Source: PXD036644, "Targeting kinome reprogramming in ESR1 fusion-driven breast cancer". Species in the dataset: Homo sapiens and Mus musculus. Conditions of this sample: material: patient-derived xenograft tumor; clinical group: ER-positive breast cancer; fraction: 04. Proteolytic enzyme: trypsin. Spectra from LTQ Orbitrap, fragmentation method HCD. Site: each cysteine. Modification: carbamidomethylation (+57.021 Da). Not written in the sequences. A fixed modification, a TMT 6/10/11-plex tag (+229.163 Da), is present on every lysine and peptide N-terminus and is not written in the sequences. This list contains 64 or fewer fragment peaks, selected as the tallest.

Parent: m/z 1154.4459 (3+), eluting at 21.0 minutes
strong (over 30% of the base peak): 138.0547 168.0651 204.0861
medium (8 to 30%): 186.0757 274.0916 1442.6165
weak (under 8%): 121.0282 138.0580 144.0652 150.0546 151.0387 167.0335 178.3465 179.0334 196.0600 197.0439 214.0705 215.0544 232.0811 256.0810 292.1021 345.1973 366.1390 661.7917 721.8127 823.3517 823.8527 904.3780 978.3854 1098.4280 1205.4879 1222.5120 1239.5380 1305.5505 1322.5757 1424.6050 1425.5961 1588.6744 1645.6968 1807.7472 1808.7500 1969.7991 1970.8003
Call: no peptide assigned
Observed mass: 3460.316 Da